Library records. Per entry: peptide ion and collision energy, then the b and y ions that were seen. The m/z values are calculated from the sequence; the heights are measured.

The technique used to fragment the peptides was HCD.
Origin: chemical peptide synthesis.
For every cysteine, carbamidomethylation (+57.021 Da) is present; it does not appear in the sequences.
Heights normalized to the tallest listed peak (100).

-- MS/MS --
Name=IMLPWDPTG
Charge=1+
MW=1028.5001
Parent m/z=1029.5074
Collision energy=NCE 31
m/z  Relative intensity  Ion
785.383  24  y7
756.375  10  b6
672.299  100  y6
575.246  5  y5
455.269  4  b4
389.167  58  y4
358.216  6  b3
274.140  76  y3
245.132  43  b2
177.087  8  y2

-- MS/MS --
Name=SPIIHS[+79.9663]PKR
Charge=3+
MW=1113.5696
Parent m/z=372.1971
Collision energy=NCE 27
m/z  Relative intensity  Ion
704.324  18  y5
567.265  19  y4
514.276  30  y8^2
465.750  100  y7^2
409.208  77  y6^2
400.267  61  y3
352.666  72  y5^2
298.176  14  b3
200.637  59  y3^2
185.092  49  b2
175.119  67  y1

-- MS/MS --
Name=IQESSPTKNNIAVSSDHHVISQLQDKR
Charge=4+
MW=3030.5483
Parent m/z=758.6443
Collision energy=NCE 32
m/z  Relative intensity  Ion
1244.157  2  y22^2
1223.686  13  y10
1212.622  2  b11
1099.538  18  b10
1086.627  27  y9
1081.059  11  y19^2
1024.038  9  y18^2
1023.006  2  b19^2
987.558  40  y8
985.495  4  b9
973.495  11  y26^3
967.016  9  y17^2
930.809  47  y25^3
910.474  100  y16^2
887.795  16  y24^3
874.956  44  y15^2
874.474  29  y7
871.452  4  b8
858.784  11  y23^3
829.774  24  y22^3
825.421  42  y14^2
797.423  2  y21^3
787.442  7  y6
781.905  11  y13^2
763.740  4  y20^3
743.357  2  b7
738.389  4  y12^2
680.876  51  y11^2
659.383  7  y5
642.333  4  b12^2
612.346  27  y10^2
607.318  7  y16^3
606.815  4  b11^2
583.639  4  y15^3
550.273  22  b10^2
546.299  9  y4
545.257  4  b5
493.251  2  b9^2
458.225  4  b4
418.241  4  y3
371.193  22  b3
303.214  100  y2
242.150  78  b2
175.119  31  y1

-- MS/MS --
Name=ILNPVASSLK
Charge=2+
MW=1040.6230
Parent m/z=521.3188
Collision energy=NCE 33
m/z  Relative intensity  Ion
928.546  23  y9
815.462  100  y8
701.419  99  y7
604.366  12  y6
505.298  27  y5
434.261  16  y4
408.235  4  y8^2
351.213  27  y7^2
347.229  6  y3
341.218  9  b3
260.197  7  y2
227.175  56  b2
147.113  12  y1